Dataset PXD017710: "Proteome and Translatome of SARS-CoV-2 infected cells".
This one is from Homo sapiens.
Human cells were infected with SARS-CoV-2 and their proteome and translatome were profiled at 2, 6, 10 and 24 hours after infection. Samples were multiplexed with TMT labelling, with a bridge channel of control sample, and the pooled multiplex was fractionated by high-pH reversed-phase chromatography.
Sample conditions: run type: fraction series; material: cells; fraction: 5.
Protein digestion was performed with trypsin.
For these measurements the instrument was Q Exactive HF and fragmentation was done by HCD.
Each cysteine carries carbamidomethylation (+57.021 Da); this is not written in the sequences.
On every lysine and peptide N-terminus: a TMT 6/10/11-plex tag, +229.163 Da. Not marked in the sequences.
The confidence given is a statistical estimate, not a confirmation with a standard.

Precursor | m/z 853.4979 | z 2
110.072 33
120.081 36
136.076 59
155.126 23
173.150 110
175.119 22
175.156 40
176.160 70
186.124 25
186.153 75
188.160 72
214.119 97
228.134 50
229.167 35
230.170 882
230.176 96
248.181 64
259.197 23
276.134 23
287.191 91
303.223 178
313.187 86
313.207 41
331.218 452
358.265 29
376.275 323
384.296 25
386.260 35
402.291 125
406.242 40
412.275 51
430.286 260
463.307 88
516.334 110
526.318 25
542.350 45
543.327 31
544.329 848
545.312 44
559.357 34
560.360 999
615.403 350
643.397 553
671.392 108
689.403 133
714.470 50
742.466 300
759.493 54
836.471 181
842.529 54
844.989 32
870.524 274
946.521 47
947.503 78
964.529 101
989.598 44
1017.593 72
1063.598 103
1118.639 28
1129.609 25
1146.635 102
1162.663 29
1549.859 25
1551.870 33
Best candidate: TVNVVQFEPSK
Confidence: 99%
Mods: only the fixed ones
Calculated monoisotopic mass: 1704.9816 Da
Cleavages seen: 10 of 10
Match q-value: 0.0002
Protein match: Glycine--tRNA ligase (GARS1, P41250)
Location: 491-501
Taxon: Homo sapiens
Observed mass: 1704.981 Da
Residues whose order the peaks leave open: none
Ions assigned:
* 120.081 = imm. F
* 186.124 = internal VN-CO
* 214.119 = internal VN
* 228.134 = internal VQ
* 230.170 = tag ion
* 276.134 = internal QF
* 303.223 = a1
* 313.187 = internal VNV
* 331.218 = b1
* 358.265 = y1-H2O
* 376.275 = y1
* 402.291 = a2
* 412.275 = b2-H2O
* 430.286 = b2
* 463.307 = y2
* 516.334 = a3
* 526.318 = b3-H2O
* 542.350 = y3-H2O
* 544.329 = b3
* 560.360 = y3
* 615.403 = a4
* 643.397 = b4
* 671.392 = y4-H2O
* 689.403 = y4
* 714.470 = a5
* 742.466 = b5
* 836.471 = y5
* 842.529 = a6
* 844.989 = parent-NH3²⁺
* 870.524 = b6
* 946.521 = y6-H2O
* 947.503 = y6-NH3
* 964.529 = y6
* 989.598 = a7
* 1017.593 = b7
* 1063.598 = y7
* 1118.639 = a8
* 1129.609 = b8-NH3
* 1146.635 = b8
* 1162.663 = y8